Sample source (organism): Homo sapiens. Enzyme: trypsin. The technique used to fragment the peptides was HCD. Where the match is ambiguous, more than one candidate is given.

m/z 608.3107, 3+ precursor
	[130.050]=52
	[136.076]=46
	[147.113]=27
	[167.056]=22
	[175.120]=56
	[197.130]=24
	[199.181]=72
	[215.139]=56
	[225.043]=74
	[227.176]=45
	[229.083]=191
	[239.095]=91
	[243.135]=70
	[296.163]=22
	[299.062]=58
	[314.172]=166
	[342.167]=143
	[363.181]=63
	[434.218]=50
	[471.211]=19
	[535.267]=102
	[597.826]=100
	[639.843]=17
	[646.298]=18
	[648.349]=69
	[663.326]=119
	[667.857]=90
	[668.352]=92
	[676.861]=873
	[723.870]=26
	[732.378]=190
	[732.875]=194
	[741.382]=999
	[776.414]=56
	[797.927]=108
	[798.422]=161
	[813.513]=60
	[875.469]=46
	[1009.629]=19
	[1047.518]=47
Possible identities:
#1 [Acetyl]-GEIEGTYRVLQTAGMR: 99%
Chemical formula: C77H127N23O26S
Intensity explained: 87%
Backbone bonds with an ion: 12 of 15
Species: Homo sapiens
Peak annotations:
ion	m/z
imm Y	136.076
y1	175.120
internal-EI-CO	215.139
b2	229.083
internal-EI	243.135
a3	314.172
b3	342.167
y3	363.181
y4	434.218
b4	471.211
y5	535.267
y10++	597.826
y11-NH3++	639.843
y6-NH3	646.298
y11++	648.349
y6	663.326
y12-H2O++	667.857
y12-NH3++	668.352
y12++	676.861
y13-H2O++	732.378
y13-NH3++	732.875
y13++	741.382
y7	776.414
y14++	797.927
y14++ isotope	798.422
y8	875.469
b9	1047.518